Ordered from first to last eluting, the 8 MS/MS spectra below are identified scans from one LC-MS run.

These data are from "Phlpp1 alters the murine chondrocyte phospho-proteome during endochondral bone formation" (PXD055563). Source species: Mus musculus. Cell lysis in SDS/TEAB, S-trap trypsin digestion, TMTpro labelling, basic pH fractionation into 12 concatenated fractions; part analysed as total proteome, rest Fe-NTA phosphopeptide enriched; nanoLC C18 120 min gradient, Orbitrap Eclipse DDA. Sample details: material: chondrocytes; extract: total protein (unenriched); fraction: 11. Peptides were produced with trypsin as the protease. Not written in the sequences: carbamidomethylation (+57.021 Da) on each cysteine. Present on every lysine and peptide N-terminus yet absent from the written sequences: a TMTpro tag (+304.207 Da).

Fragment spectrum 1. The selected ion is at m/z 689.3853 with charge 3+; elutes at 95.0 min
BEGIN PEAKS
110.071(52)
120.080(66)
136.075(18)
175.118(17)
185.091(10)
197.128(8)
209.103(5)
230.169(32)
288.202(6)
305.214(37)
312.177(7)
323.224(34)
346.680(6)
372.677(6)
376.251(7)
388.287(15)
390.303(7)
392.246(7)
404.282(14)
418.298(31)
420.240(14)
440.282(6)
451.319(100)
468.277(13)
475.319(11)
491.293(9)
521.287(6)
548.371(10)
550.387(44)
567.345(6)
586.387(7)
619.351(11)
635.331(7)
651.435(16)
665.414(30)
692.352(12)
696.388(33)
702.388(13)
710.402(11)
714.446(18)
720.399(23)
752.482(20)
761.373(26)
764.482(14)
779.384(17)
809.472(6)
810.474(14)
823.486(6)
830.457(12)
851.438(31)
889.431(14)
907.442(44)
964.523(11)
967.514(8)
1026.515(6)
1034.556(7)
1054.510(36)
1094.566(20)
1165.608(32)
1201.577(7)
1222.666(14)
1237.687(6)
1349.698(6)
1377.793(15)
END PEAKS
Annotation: {"y(1)+": 451.32, "immonium F": 120.08, "b(6)+": 907.44, "y(2)+": 550.39, "tag ion": 305.21, "b(7)+": 1054.51, "b(5)-H2O+": 761.37, "y(4)+": 752.48, "b(5)+": 779.38, "y(3)+": 651.44, "b(6)-H2O+": 889.43, "b(1)+": 420.24, "b(4)+": 692.35, "b(3)+": 635.33, "a(1)+": 392.25, "b(8)+": 1201.58, "b(2)+": 521.29, "a(7)+": 1026.52}
Ranked matches:
  DTNGSQFFITTVK | near certain

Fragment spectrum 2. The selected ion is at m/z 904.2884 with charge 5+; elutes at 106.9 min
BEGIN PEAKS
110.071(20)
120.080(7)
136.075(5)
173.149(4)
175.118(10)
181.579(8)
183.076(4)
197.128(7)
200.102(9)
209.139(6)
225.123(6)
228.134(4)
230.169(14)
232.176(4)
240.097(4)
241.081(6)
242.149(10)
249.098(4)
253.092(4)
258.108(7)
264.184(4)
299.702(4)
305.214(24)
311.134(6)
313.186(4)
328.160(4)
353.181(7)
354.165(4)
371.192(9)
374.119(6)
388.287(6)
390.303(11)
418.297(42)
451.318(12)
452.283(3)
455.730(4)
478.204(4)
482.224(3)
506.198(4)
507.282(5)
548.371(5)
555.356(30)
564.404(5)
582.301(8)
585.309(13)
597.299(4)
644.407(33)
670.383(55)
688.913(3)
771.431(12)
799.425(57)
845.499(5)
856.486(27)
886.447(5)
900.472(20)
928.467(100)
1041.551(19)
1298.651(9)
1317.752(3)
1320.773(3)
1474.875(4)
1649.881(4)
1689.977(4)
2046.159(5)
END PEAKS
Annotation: {"b(5)+": 928.47, "b(4)+": 799.43, "b(3)+": 670.38, "b(1)+": 418.30, "y(6)+": 644.41, "b(2)+": 555.36, "y(8)+": 856.49, "tag ion": 305.21, "a(5)+": 900.47, "immonium H": 110.07, "b(6)+": 1041.55, "b(7)++": 585.31, "a(4)+": 771.43, "a(1)+": 390.30, "y(1)+": 175.12, "IQ internal": 242.15, "EIQ internal": 371.19, "b(8)+": 1298.65, "QA internal": 200.10, "EIQ-H2O internal": 353.18, "QE internal": 258.11, "DEE internal": 374.12, "QAQ internal": 328.16, "HD internal": 253.09, "b(5)-H2O++": 455.73, "VQ internal": 228.13, "y(11)+": 1474.88, "QE-H2O internal": 240.10, "LQA internal": 313.19}
Ranked matches:
  LHDEEIQELQAQIQEQHVQIDVDVSKPDLTAALR | very likely

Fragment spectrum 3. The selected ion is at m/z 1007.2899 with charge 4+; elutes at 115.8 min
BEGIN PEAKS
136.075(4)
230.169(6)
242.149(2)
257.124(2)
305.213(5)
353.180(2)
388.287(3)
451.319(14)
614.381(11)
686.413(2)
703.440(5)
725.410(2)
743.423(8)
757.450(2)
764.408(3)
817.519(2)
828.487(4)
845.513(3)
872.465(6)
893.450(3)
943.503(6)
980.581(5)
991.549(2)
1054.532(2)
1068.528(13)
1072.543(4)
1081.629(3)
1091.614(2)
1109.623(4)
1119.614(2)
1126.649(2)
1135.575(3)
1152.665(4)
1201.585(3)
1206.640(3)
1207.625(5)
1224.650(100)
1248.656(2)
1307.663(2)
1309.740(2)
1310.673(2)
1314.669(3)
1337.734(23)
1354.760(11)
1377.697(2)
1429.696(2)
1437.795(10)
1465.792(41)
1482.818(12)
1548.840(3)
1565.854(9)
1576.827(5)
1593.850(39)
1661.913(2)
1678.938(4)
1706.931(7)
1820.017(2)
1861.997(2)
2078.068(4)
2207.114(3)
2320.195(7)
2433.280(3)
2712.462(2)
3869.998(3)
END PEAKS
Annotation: {"b(8)+": 1224.65, "b(10)+": 1465.79, "b(11)+": 1593.85, "b(9)+": 1337.73, "y(1)+": 451.32, "y(2)+": 614.38, "a(10)+": 1437.80, "a(11)+": 1565.85, "y(3)+": 743.42, "b(12)+": 1706.93, "y(14)+": 2320.20, "y(5)+": 943.50, "y(4)+": 872.47, "b(11)-NH3+": 1576.83, "tag ion": 305.21, "b(3)+": 703.44, "b(8)-NH3+": 1207.63, "y(6)+": 1072.54, "b(7)+": 1109.62, "b(5)-NH3+": 828.49, "immonium Y": 136.08, "a(12)+": 1678.94, "y(12)+": 2078.07, "y(8)+": 1314.67, "y(13)+": 2207.11, "b(5)+": 845.51, "a(7)+": 1081.63, "b(8)-H2O+": 1206.64, "SEKD internal": 764.41, "y(7)+": 1201.59, "y(15)+": 2433.28, "a(9)+": 1309.74, "b(4)-NH3+": 757.45, "y(10)+": 1862.00, "y(9)+": 1429.70, "LQ internal": 242.15, "a(5)+": 817.52, "y(3)-H2O+": 725.41, "b(18)+": 2712.46, "b(13)+": 1820.02, "b(3)-NH3+": 686.41, "b(6)-NH3+": 991.55, "QQ internal": 257.12, "b(7)-H2O+": 1091.61, "y(6)-H2O+": 1054.53}
Ranked matches:
  RLEAAYTDLQQILESEKDLEEAEEYK | near certain

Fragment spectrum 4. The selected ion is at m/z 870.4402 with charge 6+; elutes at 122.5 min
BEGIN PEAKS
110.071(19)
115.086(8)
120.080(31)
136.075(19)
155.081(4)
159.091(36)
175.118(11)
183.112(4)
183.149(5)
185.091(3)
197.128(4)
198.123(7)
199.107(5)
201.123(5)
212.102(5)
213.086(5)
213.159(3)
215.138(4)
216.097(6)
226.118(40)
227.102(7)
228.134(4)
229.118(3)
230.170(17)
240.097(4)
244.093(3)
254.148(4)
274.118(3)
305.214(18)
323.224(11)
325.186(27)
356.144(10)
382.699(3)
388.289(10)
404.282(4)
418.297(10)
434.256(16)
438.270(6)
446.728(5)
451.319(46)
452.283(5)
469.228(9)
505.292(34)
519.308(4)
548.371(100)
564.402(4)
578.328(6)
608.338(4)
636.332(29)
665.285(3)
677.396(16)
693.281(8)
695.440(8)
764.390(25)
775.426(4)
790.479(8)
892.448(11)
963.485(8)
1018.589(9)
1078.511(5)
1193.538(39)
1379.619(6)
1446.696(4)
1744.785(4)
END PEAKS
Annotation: {"y(2)+": 548.37, "y(1)+": 451.32, "PQ internal": 226.12, "b(8)+": 1193.54, "immonium W": 159.09, "b(2)+": 505.29, "immonium F": 120.08, "b(3)+": 636.33, "VPQ internal": 325.19, "b(4)+": 764.39, "immonium Y": 136.08, "immonium H": 110.07, "tag ion": 305.21, "b(1)+": 434.26, "b(5)+": 892.45, "PEE internal": 356.14, "PEEI internal": 469.23, "y(3)+": 695.44, "PDVDEH internal": 693.28, "b(6)+": 963.49, "PQ-CO internal": 198.12, "PE internal": 227.10, "b(9)+": 1379.62, "SQ internal": 216.10, "PQVI internal": 438.27, "b(7)+": 1078.51, "PD internal": 213.09, "LS internal": 201.12, "TP internal": 199.11, "LS-H2O internal": 183.11, "GVP internal": 254.15, "a(3)+": 608.34, "IT internal": 215.14, "VP internal": 197.13, "QV internal": 228.13, "VI internal": 213.16, "PD-CO internal": 185.09}
Ranked matches:
  EAMQQADDWLGVPQVITPEEIIHPDVDEHSVM(+15.99)TYLSQFPK | very likely

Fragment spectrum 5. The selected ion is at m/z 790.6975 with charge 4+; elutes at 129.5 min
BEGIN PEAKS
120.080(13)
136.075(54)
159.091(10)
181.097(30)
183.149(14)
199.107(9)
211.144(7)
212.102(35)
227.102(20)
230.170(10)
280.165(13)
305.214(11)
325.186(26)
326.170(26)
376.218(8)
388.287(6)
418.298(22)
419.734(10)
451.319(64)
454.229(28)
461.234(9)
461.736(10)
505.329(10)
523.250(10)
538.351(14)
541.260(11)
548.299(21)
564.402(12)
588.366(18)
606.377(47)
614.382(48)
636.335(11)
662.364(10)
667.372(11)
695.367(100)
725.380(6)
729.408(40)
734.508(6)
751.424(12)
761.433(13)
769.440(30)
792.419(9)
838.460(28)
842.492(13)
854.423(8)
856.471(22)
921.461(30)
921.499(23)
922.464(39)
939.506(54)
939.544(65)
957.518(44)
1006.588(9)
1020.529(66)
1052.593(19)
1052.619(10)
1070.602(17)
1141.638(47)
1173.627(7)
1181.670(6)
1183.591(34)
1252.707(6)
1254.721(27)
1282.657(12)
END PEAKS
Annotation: {"y(5)+": 939.54, "y(1)+": 451.32, "immonium Y": 136.08, "b(6)-H2O+": 939.51, "y(2)+": 614.38, "b(3)+": 606.38, "b(8)+": 1141.64, "b(6)+": 957.52, "y(3)+": 729.41, "PN internal": 212.10, "b(4)+": 769.44, "b(5)-H2O+": 838.46, "PNIE internal": 454.23, "b(9)+": 1254.72, "IPN internal": 325.19, "PLD internal": 326.17, "b(5)+": 856.47, "b(1)+": 418.30, "b(7)-H2O+": 1052.59, "b(3)-H2O+": 588.37, "b(7)+": 1070.60, "IP-CO internal": 183.15, "y(4)+": 842.49, "b(4)-H2O+": 751.42, "PNIES internal": 541.26, "tag ion": 305.21, "b(2)+": 505.33, "y(6)+": 1052.62, "IP internal": 211.14, "y(7)+": 1181.67, "y(8)+": 1252.71}
Ranked matches:
  ISTYSTIAIPNIESIAELPLDYK | near certain

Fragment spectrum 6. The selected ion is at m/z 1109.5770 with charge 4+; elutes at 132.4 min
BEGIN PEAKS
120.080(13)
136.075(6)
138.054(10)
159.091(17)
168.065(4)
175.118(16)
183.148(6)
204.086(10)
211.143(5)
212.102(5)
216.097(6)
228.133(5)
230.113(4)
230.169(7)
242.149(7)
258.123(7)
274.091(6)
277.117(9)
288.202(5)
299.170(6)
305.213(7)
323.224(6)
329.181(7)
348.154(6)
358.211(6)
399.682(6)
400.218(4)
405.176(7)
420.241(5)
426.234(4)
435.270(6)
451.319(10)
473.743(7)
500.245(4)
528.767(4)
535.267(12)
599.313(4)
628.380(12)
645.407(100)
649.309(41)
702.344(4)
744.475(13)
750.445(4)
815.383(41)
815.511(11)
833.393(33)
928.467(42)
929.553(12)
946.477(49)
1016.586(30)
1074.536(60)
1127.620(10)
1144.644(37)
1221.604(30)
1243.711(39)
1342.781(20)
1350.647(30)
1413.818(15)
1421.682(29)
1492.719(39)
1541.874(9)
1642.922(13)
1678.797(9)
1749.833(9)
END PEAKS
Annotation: {"y(5)+": 645.41, "b(7)+": 1074.54, "b(6)+": 946.48, "b(6)-H2O+": 928.47, "b(5)-H2O+": 815.38, "b(3)+": 649.31, "y(11)+": 1243.71, "b(11)+": 1492.72, "y(10)+": 1144.64, "b(5)+": 833.39, "b(9)+": 1350.65, "y(9)+": 1016.59, "b(8)+": 1221.60, "b(10)+": 1421.68, "y(12)+": 1342.78, "immonium W": 159.09, "y(1)+": 175.12, "y(13)+": 1413.82, "y(15)+": 1642.92, "y(6)+": 744.48, "immonium F": 120.08, "y(8)+": 929.55, "y(5)-NH3+": 628.38, "b(2)+": 535.27, "y(7)+": 815.51, "y(10)-NH3+": 1127.62, "b(12)+": 1678.80, "b(13)+": 1749.83, "FE internal": 277.12, "y(14)+": 1541.87, "LQ internal": 242.15, "SLQ internal": 329.18, "QFE internal": 405.18, "tag ion": 305.21, "AW internal": 258.12, "TN internal": 216.10, "y(3)+": 435.27, "FEA internal": 348.15, "PLF internal": 358.21, "NIA internal": 299.17, "PL-CO internal": 183.15, "y(2)+": 288.20, "NI internal": 228.13, "NP internal": 212.10, "PL internal": 211.14, "b(1)+": 420.24, "QT internal": 230.11, "ALTN internal": 400.22, "PSLQ internal": 426.23, "PSLQFE internal": 702.34}
Ranked matches:
  DDNPSLQFEAAWALTNIASGTSAQTQAVVQSNAVPLFLR | near certain

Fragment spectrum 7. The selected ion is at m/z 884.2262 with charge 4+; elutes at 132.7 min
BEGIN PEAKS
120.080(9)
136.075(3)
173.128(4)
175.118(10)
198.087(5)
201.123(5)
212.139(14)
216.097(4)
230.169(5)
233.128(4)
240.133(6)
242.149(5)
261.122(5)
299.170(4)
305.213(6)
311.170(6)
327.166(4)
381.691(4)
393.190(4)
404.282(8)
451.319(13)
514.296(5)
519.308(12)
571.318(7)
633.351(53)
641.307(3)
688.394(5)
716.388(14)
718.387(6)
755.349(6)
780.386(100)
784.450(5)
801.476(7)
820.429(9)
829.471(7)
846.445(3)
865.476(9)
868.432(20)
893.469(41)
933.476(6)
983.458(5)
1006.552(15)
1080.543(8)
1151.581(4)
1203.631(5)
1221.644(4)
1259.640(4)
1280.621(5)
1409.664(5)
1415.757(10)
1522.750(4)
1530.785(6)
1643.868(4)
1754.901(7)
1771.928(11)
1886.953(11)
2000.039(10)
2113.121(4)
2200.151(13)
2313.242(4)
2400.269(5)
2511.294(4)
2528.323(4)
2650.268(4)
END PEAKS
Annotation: {"b(4)+": 780.39, "b(3)+": 633.35, "b(5)+": 893.47, "y(7)+": 868.43, "b(6)+": 1006.55, "b(4)-CH4SO+": 716.39, "y(16)+": 2200.15, "b(2)+": 519.31, "y(13)+": 1886.95, "y(12)+": 1771.93, "y(14)+": 2000.04, "y(1)+": 175.12, "y(9)+": 1415.76, "a(5)+": 865.48, "immonium F": 120.08, "b(1)+": 404.28, "b(5)-CH4SO+": 829.47, "y(12)-NH3+": 1754.90, "tag ion": 305.21, "y(10)+": 1530.79, "y(6)+": 755.35, "y(8)+": 983.46, "IQ internal": 242.15, "b(8)-H2O+": 1203.63, "SI internal": 201.12, "y(18)+": 2400.27, "QS-H2O internal": 198.09, "SI-CO internal": 173.13, "y(17)+": 2313.24, "y(19)-NH3+": 2511.29, "QS internal": 216.10, "y(19)+": 2528.32, "y(11)+": 1643.87, "y(3)+": 393.19, "y(15)+": 2113.12, "b(8)+": 1221.64, "y(5)+": 641.31}
Ranked matches:
  VDNM(+15.99)IIQSISLLDQLDKDINTFSMR | near certain

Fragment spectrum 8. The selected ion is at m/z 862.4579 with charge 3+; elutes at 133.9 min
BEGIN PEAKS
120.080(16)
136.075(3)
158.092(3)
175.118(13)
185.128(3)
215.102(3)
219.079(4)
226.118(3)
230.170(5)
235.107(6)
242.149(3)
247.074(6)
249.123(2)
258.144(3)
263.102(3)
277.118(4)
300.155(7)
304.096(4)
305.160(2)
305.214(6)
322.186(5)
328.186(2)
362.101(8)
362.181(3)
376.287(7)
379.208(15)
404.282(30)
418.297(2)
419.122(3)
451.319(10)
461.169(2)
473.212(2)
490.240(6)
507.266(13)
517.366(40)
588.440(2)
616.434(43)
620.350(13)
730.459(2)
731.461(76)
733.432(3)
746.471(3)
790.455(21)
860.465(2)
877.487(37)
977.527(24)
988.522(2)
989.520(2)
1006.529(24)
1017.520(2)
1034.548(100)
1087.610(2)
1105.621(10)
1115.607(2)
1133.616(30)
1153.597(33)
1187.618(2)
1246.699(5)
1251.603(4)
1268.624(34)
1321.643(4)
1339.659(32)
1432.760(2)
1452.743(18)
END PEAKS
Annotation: {"b(7)+": 1034.55, "b(4)+": 731.46, "b(3)+": 616.43, "b(2)+": 517.37, "y(8)+": 877.49, "y(11)+": 1268.62, "y(10)+": 1153.60, "y(12)+": 1339.66, "b(8)+": 1133.62, "b(1)+": 404.28, "y(9)+": 1006.53, "b(6)+": 977.53, "y(7)+": 790.46, "y(13)+": 1452.74, "immonium F": 120.08, "y(3)+": 379.21, "y(1)+": 175.12, "y(4)+": 507.27, "y(5)+": 620.35, "a(8)+": 1105.62, "DMD internal": 362.10, "LAD internal": 300.16, "a(1)+": 376.29, "DM internal": 247.07, "tag ion": 305.21, "y(4)-NH3+": 490.24, "DF-CO internal": 235.11, "b(9)+": 1246.70, "y(2)+": 322.19, "FE internal": 277.12, "MDG internal": 304.10, "y(11)-NH3+": 1251.60, "y(12)-H2O+": 1321.64, "DM-CO internal": 219.08, "y(6)+": 733.43, "y(1)-NH3+": 158.09, "SGL internal": 258.14, "DF internal": 263.10, "DMDG internal": 419.12, "LQ internal": 242.15, "VD internal": 215.10, "LA internal": 185.13, "y(3)-NH3+": 362.18, "b(11)+": 1432.76, "y(2)-NH3+": 305.16, "FE-CO internal": 249.12, "a(3)+": 588.44, "b(8)-H2O+": 1115.61, "y(8)-NH3+": 860.47, "VDMD internal": 461.17, "y(9)-H2O+ M+1": 989.52, "y(9)-H2O+": 988.52, "LVD internal": 328.19}
Ranked matches:
  VLVDMDGVLADFESGLLQGFR | near certain